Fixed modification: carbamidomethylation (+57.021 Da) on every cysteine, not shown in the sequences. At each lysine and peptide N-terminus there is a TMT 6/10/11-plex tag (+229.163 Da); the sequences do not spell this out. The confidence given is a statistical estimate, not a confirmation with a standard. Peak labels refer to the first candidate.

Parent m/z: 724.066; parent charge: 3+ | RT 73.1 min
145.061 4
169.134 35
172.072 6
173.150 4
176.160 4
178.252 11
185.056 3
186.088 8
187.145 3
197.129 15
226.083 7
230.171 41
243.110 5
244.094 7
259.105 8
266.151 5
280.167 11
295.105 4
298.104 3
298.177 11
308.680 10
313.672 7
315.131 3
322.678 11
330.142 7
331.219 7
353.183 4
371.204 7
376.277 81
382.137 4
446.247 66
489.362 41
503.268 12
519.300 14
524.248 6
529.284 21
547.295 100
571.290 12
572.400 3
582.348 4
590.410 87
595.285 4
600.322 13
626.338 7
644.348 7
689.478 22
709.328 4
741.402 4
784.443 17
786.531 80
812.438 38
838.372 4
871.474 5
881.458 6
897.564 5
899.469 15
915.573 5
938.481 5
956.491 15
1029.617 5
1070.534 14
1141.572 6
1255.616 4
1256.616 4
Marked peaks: 145.061 is int. SG, 169.134 is int. PV-CO, 172.072 is int. GN, 186.088 is int. NA, 197.129 is int. PV, 226.083 is int. NE-H2O, 230.171 is tag ion, 243.110 is int. GNA, 244.094 is int. NE, 259.105 is int. SGN, 266.151 is int. PPA, 280.167 is int. PVT-H2O, 298.177 is int. PVT, 315.131 is int. ANE, 330.142 is int. ASGN, 331.219 is b1, 353.183 is int. PPAS, 376.277 is y1, 446.247 is b2, 489.362 is y2, 519.300 is a3, 524.248 is int. PPASGN, 529.284 is b3-H2O, 547.295 is b3, 572.400 is y3-H2O, 590.410 is y3, 626.338 is b4-H2O, 644.348 is b4, 689.478 is y4, 741.402 is b5, 784.443 is a6, 786.531 is y5, 812.438 is b6, 871.474 is a7, 881.458 is b7-H2O, 897.564 is y6-H2O, 899.469 is b7, 915.573 is y6, 938.481 is b8-H2O, 956.491 is b8, 1029.617 is y7, 1070.534 is b9, 1141.572 is b10, 1255.616 is b11, 1256.616 is b11 iso1
Rank 1: TDTPPASGNANEPVTIK
Certainty: 99%
Other candidates: nothing close
Explained intensity: 87%
Protein match: Lipoprotein (Dhaf_1485, B8FP12)
Position in protein: 30-46
Observed mass: 2169.176 Da
Stretches of unproven order: none

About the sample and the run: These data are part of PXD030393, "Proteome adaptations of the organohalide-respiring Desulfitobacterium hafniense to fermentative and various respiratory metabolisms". Sampled organism(s): Desulfitobacterium hafniense DCB-2. Sample details: strain: DCB-2; material: cells; extract: OFF-Gel peptide fraction; fraction: 01. The proteins were cleaved with trypsin. Note that the data were acquired on Orbitrap Fusion Lumos with HCD fragmentation.